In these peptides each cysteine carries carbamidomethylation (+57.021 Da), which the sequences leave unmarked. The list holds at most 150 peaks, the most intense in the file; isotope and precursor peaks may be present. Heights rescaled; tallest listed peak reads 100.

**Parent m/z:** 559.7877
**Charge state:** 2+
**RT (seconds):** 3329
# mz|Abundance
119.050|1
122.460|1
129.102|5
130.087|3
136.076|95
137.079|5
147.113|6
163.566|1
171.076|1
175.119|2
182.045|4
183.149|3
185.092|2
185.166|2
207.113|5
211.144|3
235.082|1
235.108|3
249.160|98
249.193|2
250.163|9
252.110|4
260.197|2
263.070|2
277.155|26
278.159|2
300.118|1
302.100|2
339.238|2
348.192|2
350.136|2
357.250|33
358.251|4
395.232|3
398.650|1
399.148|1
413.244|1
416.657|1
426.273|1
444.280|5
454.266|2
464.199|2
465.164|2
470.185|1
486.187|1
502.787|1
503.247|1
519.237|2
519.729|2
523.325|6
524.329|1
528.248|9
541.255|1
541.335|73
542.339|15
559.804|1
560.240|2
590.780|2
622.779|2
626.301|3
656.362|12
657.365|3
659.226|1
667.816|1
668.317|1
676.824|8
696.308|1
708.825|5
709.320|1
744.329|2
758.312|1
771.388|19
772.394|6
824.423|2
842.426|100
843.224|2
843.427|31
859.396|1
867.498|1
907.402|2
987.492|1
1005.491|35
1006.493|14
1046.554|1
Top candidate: LYADDPSPLK [99%]
Mods: none | Chemical formula: C51H79N11O17 | Error: -4.2 ppm | Intensity explained: 88% | Protein: Aspartate aminotransferase (RvY_15021-1, A0A1D1VTB8) | Residues: 21-30 | Precursor neutral mass: 1117.561 Da
Peaks accounted for: 842.426 y8; 249.160 a2; 136.076 immonium Y; 541.335 y5; 1005.491 y9; 357.250 y3; 843.427 y8 iso1; 277.155 b2; 771.388 y7; 542.339 y5 iso1; 1006.493 y9 iso1; 656.362 y6; 250.163 a2 iso1; 147.113 y1; 772.394 y7 iso1; 523.325 y5-H2O; 207.113 int(YA-CO); 137.079 immonium Y iso1; 444.280 y4; 129.102 y1-H2O; 358.251 y3 iso1; 211.144 int(PL); 657.365 y6 iso1; 395.232 int(PSPL); 183.149 int(PL-CO); 235.108 int(YA); 130.087 y1-NH3; 278.159 b2 iso1; 465.164 int(YADD); 339.238 y3-H2O; 348.192 b3; 260.197 y2; 302.100 int(ADD); 824.423 y8-H2O; 185.092 int(PS); 350.136 int(YAD); 426.273 y4-H2O; 524.329 y5-H2O iso1; 503.247 y9 2+; 300.118 int(DPS)

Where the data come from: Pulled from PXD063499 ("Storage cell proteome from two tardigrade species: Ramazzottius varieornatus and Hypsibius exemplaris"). Species in the dataset: Ramazzottius varieornatus and Hypsibius exemplaris. Recorded for this sample: material: storage cells; treatment: starved 48 h. Proteolytic enzyme: trypsin. Spectra were acquired by HCD fragmentation; the instrument was Orbitrap Exploris 480.